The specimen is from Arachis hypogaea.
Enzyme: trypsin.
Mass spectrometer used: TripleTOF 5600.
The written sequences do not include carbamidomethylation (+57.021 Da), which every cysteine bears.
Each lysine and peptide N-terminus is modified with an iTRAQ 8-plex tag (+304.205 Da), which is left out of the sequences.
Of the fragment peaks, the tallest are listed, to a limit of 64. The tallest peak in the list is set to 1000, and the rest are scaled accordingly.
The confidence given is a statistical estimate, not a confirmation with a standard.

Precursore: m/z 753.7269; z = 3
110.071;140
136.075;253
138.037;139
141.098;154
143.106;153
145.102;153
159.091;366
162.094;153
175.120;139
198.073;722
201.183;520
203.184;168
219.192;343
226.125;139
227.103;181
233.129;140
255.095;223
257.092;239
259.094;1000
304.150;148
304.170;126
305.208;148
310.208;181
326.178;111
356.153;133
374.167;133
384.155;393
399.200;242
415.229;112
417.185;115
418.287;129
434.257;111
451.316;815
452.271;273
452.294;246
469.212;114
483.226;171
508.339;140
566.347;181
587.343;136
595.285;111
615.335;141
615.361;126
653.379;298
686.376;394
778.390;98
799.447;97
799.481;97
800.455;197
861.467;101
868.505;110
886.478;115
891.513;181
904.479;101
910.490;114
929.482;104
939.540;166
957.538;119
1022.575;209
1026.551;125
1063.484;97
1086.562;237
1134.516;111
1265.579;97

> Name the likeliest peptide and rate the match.
#1 FYAISAEFPEFSN[Deamidated]K: 0.99

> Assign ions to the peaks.
* 136.08 = imm(Y)
* 451.32 = y1
* 566.35 = y2
* 587.34 = a2
* 615.34 = b2
* 653.38 = y3
* 686.38 = b3
* 778.39 = y11-H2O²⁺
* 799.48 = b4
* 800.46 = y4
* 929.48 = y5
* 939.54 = b6-H2O
* 957.54 = b6
* 1026.55 = y6
* 1086.56 = b7